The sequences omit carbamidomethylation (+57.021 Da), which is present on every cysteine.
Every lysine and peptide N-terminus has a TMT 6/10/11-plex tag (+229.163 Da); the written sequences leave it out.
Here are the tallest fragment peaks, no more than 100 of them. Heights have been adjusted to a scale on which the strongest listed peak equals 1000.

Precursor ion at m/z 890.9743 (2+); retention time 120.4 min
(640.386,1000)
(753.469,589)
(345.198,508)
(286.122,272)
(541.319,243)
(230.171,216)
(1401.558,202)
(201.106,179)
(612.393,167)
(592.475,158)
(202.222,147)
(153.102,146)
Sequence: DPVVLPAWDPMGALA
Confidence in the match: highly likely
PTMs: only the fixed ones; Elemental formula: C80[13C]4H130N17[15N]O22S; Calculated monoisotopic mass: 1779.9432 Da; Error: -5.2 ppm; Matched intensity: 78%; Bonds covered: 4 of 14; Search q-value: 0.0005; From protein: Bleomycin hydrolase isoform X1 (blmh, A0AC58HA82); Protein positions: 439-453; Organism: Danio rerio; Observed mass: 1779.934 Da
Labelled peaks: 230.171 [whole tag] | 286.122 [int PMG] | 345.198 [b1] | 541.319 [b3] | 612.393 [a4] | 640.386 [b4] | 753.469 [b5]

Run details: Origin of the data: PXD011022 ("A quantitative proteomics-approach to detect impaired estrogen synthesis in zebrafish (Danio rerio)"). Species: Danio rerio. Sample conditions: material: testis; time: 21 days exposure. Peptides were generated by digestion with trypsin. These spectra were measured on Q Exactive.